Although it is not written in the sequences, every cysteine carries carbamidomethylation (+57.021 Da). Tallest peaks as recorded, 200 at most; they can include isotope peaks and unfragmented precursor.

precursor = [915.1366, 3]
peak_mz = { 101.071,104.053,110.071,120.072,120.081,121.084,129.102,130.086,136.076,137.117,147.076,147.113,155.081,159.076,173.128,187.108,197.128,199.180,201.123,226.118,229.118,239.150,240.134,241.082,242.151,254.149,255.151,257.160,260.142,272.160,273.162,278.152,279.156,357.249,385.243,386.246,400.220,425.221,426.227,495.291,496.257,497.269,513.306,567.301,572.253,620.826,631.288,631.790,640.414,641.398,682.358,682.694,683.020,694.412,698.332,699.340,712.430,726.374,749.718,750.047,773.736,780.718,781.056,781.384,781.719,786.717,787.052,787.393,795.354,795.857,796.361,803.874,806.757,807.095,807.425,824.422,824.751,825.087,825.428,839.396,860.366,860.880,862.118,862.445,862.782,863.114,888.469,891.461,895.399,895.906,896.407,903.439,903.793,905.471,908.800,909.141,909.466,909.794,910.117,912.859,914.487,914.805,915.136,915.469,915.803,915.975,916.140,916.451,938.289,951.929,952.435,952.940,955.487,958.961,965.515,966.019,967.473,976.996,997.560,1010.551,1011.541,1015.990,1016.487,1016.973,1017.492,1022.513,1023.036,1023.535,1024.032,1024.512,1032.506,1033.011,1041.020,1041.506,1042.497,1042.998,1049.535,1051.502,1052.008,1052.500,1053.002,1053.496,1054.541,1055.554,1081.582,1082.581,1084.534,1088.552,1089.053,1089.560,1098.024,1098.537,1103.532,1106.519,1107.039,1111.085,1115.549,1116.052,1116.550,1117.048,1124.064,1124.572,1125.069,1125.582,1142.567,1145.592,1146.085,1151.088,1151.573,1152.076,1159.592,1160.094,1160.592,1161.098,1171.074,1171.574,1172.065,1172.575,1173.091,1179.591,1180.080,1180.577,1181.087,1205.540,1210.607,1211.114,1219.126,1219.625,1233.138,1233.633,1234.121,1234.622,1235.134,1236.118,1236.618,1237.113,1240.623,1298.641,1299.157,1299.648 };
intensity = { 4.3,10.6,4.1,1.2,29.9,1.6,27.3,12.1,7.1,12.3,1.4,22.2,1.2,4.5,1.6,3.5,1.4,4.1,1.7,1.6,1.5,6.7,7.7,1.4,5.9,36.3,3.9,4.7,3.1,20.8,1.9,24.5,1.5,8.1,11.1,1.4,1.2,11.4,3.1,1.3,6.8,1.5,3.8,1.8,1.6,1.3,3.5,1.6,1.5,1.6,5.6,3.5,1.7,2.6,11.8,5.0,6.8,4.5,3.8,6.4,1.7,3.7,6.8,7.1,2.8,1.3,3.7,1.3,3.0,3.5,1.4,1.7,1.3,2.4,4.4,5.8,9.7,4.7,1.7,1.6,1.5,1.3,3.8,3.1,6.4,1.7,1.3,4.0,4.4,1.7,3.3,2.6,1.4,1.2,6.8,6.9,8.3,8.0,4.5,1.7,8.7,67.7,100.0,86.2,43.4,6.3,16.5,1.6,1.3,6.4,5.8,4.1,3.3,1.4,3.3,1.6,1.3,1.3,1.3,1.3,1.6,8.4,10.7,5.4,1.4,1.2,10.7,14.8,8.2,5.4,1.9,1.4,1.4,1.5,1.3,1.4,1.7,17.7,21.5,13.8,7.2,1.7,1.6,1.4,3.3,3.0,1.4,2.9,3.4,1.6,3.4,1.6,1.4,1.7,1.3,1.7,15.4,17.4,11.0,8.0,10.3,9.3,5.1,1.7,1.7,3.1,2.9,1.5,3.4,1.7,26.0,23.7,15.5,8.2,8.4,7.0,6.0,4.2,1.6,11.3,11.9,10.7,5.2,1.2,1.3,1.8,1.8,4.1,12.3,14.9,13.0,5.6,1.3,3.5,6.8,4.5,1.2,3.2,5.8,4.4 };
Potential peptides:
- ASLIQKAKLAEQAERYEDMAAFMK as its M+1 isotope - very likely, 90%
Formula: C120H196N32O37S2
Theoretical neutral mass: 2741.3881 Da
Intensity explained: 71%
Bond coverage: 17 of 23
Organism: Homo sapiens
Precursor neutral mass: 2742.388 Da (M+1 peak)
Order not fixed by the main ion series: A1-S2, A10-E11, Q12-E14, R15-E17
Fragment matches: 101.07 Q immonium, 104.05 M immonium, 120.08 F immonium, 121.08 F immonium iso1, 129.10 y1-H2O, 130.09 y1-NH3, 136.08 Y immonium, 147.11 y1, 159.08 b2, 173.13 internal SL-CO, 201.12 internal SL, 242.15 internal IQ, 254.15 b3-H2O, 255.15 b3-H2O iso1, 257.16 internal QK, 260.14 y2-H2O, 272.16 b3, 273.16 b3 iso1, 278.15 y2, 279.16 y2 iso1, 357.25 a4, 385.24 b4, 386.25 b4 iso1, 425.22 y3, 426.23 y3 iso1, 495.29 b5-H2O, 496.26 y4, 513.31 b5, 567.30 y5, 631.29 y10++, 631.79 y10++ iso1, 641.40 b6, 694.41 b7-H2O, 698.33 y6, 699.34 y6 iso1, 712.43 b7, 795.35 y13++, 795.86 y13++ iso1, 796.36 y13++ iso2, 895.40 y15++, 895.91 y15++ iso1, 896.41 y15++ iso2, 908.80 precursor-H2O+++, 909.14 precursor-H2O+++ iso1, 914.81 precursor+++, 915.14 precursor+++ iso1, 915.47 precursor+++ iso2, 915.80 precursor+++ iso3, 951.93 y16++, 952.44 y16++ iso1, 952.94 y16++ iso2, 965.52 b17++, 966.02 b17++ iso1, 1015.99 y17++, 1016.49 y17++ iso1, 1023.04 b18++, 1023.54 b18++ iso1, 1024.03 b18++ iso2, 1051.50 y18++, 1052.01 y18++ iso1, 1088.55 b19++, 1089.05 b19++ iso1, 1089.56 b19++ iso2, 1107.04 y19-NH3++, 1115.55 y19++, 1116.05 y19++ iso1, 1116.55 y19++ iso2, 1117.05 y19++ iso3, 1124.06 b20++, 1124.57 b20++ iso1, 1125.07 b20++ iso2, 1151.09 b21-NH3++, 1159.59 b21++, 1160.09 b21++ iso1, 1160.59 b21++ iso2, 1161.10 b21++ iso3, 1171.07 y20-NH3++, 1171.57 y20-NH3++ iso1, 1179.59 y20++, 1233.14 b22++, 1233.63 b22++ iso1, 1236.12 y21++, 1236.62 y21++ iso1, 1237.11 y21++ iso2, 1298.64 b23++

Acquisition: The sample was taken from Homo sapiens. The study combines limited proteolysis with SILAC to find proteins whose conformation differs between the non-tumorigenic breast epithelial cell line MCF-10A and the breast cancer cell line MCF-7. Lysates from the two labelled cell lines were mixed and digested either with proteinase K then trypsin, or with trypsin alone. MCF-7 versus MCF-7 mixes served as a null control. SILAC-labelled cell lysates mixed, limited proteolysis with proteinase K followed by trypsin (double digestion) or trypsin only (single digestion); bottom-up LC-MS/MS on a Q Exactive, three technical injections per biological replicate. Experimental condition: material: cell lysate; method: SILAC, Q Exactive; silac pair: MCF-10A vs MCF-7. Digest: trypsin. These are HCD spectra.